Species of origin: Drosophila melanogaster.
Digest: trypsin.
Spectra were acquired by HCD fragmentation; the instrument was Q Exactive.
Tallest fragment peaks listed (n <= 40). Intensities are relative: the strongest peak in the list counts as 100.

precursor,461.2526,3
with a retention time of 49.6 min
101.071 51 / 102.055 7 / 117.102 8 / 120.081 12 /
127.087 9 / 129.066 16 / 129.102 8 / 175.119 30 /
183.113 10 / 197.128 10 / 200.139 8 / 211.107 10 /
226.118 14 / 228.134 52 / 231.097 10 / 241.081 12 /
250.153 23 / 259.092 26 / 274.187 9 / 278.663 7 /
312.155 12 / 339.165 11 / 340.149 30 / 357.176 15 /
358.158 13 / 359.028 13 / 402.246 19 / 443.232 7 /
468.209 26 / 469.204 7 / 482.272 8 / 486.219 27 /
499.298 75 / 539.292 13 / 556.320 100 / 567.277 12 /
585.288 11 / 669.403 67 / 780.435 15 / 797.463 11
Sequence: EEVQVQLGPQVR (confident)
Modifications: none | Chemical formula: C59H100N18O20 | Precursor error: -0.1 ppm | Cleavages seen: 10 of 11 | Neutral mass: 1380.736 Da
Ions assigned: 175.119 y1; 274.187 y2; 402.246 y3; 499.298 y4; 250.153 y4^2+; 556.320 y5; 278.663 y5^2+; 669.403 y6; 797.463 y7; 259.092 b2; 358.158 b3; 486.219 b4; 585.288 b5; 482.272 y4-17; 539.292 y5-17; 780.435 y7-17; 241.081 b2-18; 340.149 b3-18; 468.209 b4-18; 567.277 b5-18; 102.055 a1; 231.097 a2; 200.139 internal-VQ-28; 226.118 internal-PQ; 228.134 internal-VQ; 339.165 internal-EVQ-18; 357.176 internal-EVQ; 101.071 imm. Q